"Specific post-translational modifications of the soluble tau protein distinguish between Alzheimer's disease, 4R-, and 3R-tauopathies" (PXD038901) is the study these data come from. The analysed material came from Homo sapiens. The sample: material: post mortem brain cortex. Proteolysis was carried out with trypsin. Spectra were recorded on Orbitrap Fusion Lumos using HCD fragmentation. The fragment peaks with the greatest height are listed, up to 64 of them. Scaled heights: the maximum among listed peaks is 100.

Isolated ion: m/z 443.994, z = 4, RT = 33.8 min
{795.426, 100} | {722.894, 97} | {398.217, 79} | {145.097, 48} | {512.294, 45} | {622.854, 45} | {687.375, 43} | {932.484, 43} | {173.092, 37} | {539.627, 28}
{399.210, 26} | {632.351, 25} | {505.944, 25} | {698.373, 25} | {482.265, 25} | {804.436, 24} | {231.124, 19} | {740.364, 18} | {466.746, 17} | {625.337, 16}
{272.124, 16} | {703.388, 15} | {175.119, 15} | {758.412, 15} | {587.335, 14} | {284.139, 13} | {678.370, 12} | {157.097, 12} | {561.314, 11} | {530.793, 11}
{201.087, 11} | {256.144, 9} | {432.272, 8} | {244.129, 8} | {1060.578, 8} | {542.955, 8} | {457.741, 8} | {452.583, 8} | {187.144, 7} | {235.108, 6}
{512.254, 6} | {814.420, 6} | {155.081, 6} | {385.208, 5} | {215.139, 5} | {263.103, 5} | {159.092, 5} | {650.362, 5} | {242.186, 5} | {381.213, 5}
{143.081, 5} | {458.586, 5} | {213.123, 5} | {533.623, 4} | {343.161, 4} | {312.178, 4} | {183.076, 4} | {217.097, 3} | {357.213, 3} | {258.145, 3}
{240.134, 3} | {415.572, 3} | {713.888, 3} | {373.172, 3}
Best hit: (+43.01)-ITAAEALKHPWISHR (fair)
Neutral mass: 1771.947 Da
Labelled peaks:
- y1, 175.119
- y2, 312.178
- y3, 399.210
- y4, 512.294
- y5, 698.373
- y6, 795.426
- y6^2+, 398.217
- y7, 932.484
- y7^2+, 466.746
- y8, 1060.578
- y8^2+, 530.793
- y9^2+, 587.335
- y10^2+, 622.854
- y10^3+, 415.572
- y11^2+, 687.375
- y11^3+, 458.586
- y12^2+, 722.894
- y12^3+, 482.265
- y13^2+, 758.412
- y13^3+, 505.944
- y14^3+, 539.627
- b1, 157.097
- b2, 258.145
- b14^3+, 533.623
- y7-18^2+, 457.741
- y11-18^2+, 678.370
- y12-18^2+, 713.888
- b2-18, 240.134
- int(AA), 143.081
- int(TA-28), 145.097
- int(TA-18), 155.081
- int(TA), 173.092
- int(AE-18), 183.076
- int(AE), 201.087
- int(LK), 242.186
- int(TAA), 244.129
- int(PW-28), 256.144
- int(AAE), 272.124
- int(PW), 284.139
- int(AAEA), 343.161
- int(TAAE), 373.172
- int(AEAL), 385.208
- Imm-W, 159.092